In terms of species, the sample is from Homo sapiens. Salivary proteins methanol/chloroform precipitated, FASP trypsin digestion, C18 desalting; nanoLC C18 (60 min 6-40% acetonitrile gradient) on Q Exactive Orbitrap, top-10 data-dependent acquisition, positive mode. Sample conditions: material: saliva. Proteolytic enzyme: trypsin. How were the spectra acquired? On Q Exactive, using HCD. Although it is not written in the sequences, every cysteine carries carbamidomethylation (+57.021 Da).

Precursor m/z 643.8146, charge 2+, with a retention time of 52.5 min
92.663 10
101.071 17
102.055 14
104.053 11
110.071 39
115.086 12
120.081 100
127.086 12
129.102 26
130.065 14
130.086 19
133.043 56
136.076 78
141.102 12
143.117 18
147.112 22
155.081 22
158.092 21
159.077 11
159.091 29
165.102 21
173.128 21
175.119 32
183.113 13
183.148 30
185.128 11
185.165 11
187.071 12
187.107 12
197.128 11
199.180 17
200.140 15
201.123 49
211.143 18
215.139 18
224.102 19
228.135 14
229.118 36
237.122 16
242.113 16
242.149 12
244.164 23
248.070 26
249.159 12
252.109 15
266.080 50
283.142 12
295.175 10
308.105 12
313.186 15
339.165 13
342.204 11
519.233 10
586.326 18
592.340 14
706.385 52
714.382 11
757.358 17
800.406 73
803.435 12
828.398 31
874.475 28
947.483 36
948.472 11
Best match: VELLHNPAFCS, probability 99%
Mods: only the fixed ones
Chemical formula: C57H87N15O17S
Bond coverage: 7 of 10
Peptide ends: one end was not made by the enzyme
Order not shown by the fragments: V1-E2, L4-H5, C10-S11
Fragment ions: {"E immonium": 102.055, "H immonium": 110.071, "F immonium": 120.081, "C(cam) immonium": 133.043, "a_2": 201.123, "b_2": 229.118, "y_2-H2O": 248.070, "y_2": 266.080, "internal-NPA": 283.142, "b_3": 342.204, "b_5": 592.340, "b_6": 706.385, "b_7": 803.435, "b_8": 874.475}